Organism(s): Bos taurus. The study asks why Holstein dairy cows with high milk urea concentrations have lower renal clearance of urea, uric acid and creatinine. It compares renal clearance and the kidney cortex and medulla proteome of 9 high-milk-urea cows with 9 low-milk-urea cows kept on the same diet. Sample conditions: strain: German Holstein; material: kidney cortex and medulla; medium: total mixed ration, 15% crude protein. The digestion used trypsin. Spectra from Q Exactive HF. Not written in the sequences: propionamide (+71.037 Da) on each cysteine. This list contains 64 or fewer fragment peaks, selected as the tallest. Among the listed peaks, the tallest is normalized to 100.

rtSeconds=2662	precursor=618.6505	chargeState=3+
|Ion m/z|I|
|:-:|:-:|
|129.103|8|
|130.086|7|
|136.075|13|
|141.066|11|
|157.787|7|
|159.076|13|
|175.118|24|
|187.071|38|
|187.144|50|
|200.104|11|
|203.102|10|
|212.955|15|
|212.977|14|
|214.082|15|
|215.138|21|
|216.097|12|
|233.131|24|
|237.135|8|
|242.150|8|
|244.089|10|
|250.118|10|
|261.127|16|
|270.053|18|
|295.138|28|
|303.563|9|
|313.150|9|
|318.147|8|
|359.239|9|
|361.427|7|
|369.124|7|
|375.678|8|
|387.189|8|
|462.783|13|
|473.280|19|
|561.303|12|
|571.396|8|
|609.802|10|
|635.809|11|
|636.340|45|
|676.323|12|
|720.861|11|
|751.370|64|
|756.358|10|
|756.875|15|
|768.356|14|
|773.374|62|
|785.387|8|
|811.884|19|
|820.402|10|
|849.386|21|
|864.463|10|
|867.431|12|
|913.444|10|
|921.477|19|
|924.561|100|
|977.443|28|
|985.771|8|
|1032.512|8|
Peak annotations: 773.374 y7 | 187.144 a2 | 175.118 y1 | 215.138 b2 | 811.884 y16-NH3++ | 676.323 y6 | 561.303 y5 | 635.809 y12++ | 720.861 y14++ | 756.358 y7-NH3 | 820.402 y16++ | 242.150 internal AGL | 387.189 y7++
Candidate: TLQAGLSSSHVPN(+0.98)GESLR 85%
Mods: deamidation on N13 | Theoretical neutral mass: 1852.9279 Da | Precursor error: +1.0 ppm | Share of listed intensity explained: 25% | Bond coverage: 7 of 17 | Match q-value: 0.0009 | From protein: Elongator complex protein 1 (ELP1, E1BBQ3) | Position in protein: 672-689 | Neutral mass: 1852.930 Da | Residues the ladder does not order: T1-L2, Q3-A4, G5-L6, S7-V11, G14-L17